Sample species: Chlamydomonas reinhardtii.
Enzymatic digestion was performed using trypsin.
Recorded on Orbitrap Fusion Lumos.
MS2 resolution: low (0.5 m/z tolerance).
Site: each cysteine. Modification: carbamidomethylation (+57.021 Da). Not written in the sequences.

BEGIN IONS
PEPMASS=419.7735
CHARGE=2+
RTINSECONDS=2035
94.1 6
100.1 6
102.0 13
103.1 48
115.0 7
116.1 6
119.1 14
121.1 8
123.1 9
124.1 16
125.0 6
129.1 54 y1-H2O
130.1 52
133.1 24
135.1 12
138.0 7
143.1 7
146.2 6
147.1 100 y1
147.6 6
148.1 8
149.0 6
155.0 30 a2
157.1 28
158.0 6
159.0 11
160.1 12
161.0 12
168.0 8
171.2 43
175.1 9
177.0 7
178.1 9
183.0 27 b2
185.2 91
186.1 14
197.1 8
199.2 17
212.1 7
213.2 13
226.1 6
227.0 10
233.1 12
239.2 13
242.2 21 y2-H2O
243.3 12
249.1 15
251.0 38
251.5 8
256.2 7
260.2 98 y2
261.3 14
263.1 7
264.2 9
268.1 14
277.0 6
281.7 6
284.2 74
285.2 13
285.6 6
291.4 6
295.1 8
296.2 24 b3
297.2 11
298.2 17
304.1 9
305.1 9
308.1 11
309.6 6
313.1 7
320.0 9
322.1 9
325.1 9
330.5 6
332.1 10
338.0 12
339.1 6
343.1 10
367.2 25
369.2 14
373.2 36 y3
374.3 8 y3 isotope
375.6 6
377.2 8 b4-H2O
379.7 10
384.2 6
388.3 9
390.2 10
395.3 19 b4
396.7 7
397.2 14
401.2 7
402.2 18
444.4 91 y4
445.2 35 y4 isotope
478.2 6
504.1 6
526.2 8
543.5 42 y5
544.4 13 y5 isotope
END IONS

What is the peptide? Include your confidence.
(-17.03)-QALVALLK
Est. probability: 0.99

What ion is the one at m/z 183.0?
m/z 183.0 = b2; the first 2 residues (QA), charge 1+.

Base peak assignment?
m/z: 147.1 | Ion: y1 | Description: the last residue (K), charge 1+

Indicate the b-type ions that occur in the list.
b2, b3 and b4.